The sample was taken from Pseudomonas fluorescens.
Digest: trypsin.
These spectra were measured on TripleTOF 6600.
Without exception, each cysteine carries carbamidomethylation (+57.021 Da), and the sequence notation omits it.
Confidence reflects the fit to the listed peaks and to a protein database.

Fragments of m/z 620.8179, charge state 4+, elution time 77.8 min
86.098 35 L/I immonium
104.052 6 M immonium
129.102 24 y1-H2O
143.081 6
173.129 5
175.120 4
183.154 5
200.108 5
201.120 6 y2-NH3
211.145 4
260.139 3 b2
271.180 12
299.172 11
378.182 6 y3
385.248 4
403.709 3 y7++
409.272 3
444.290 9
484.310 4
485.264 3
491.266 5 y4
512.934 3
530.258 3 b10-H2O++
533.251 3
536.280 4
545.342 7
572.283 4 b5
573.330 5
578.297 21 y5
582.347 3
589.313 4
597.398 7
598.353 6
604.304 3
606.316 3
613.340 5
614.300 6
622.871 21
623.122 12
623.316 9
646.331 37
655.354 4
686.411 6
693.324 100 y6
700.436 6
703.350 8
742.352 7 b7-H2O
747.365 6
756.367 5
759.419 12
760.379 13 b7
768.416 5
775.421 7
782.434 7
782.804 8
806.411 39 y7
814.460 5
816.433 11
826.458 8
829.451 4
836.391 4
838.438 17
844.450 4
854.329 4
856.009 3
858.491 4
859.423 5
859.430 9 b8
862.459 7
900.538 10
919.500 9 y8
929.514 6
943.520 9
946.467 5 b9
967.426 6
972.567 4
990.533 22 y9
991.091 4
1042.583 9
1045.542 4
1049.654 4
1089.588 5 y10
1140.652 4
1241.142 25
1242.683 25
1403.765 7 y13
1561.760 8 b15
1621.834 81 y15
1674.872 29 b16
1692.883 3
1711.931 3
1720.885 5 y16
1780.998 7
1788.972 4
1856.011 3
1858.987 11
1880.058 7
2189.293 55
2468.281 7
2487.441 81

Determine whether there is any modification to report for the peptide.
Negative.

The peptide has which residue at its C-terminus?
Lysine [K].

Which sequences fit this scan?
MKSPQSTVSMADKVALIDSLCAK, probability 99%

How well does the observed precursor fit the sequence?
Expected m/z 620.8194; deviation -2.4 ppm.

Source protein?
2-dehydro-3-deoxy-phosphogluconate aldolase (eda, A0A0D0TLJ1), residues 1 to 23.

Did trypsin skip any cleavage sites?
2 (after K2 and K13).

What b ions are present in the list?
b2, b5, b7, b8, b9, b15 and b16.